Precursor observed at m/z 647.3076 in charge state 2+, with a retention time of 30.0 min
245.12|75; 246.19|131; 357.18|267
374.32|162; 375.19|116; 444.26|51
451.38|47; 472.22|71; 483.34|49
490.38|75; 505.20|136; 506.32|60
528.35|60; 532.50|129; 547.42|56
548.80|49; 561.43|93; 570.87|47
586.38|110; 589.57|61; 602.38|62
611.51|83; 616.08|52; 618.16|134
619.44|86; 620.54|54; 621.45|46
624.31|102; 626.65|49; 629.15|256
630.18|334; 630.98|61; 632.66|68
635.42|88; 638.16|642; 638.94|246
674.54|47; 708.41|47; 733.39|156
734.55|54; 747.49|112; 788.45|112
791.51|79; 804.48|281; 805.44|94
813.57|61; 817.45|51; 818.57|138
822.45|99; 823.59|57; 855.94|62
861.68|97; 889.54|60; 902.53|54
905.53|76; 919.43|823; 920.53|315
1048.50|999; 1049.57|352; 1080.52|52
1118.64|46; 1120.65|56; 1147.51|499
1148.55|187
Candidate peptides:
* [Carbamidomethyl]-REENFADEVK, 0.65
Precursor neutral mass: 1292.601 Da
Explained peaks:
| m/z | ion |
|---|---|
| 246.19 | y2 |
| 357.18 | y3-H2O |
| 444.26 | a3 |
| 472.22 | b3 |
| 490.38 | y4 |
| 561.43 | y5 |
| 586.38 | b4 |
| 638.16 | precursor-H2O++ |
| 708.41 | y6 |
| 733.39 | b5 |
| 734.55 | b5 13C |
| 804.48 | b6 or y7-H2O |
| 822.45 | y7 |
| 823.59 | y7 13C |
| 902.53 | b7-NH3 |
| 919.43 | b7 |
| 920.53 | b7 13C |
| 1048.50 | b8 |
| 1049.57 | b8 13C |
| 1080.52 | y9 |
| 1147.51 | b9 |
| 1148.55 | b9 13C |

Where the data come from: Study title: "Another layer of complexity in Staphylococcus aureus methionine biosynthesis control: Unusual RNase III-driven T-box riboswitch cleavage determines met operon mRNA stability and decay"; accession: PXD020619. Biological source: Staphylococcus aureus subsp. aureus str. Newman. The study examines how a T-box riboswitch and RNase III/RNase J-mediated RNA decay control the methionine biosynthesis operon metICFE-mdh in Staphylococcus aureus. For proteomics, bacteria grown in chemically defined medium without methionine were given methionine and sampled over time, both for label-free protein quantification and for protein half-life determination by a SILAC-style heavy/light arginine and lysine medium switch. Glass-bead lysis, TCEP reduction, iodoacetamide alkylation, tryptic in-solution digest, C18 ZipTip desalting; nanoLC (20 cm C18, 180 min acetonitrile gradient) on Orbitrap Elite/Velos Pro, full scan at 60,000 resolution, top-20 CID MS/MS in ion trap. The sample: strain: Newman; material: cells; medium: chemically defined medium without methionine; treatment: methionine addition after methionine deprivation; dose: 10 mM methionine; time: 240 min after methionine addition; method: Orbitrap Elite, label-free. The proteins underwent trypsin digestion. The spectra were recorded with CID fragmentation. The fragment scans are low resolution (about ±0.5 m/z).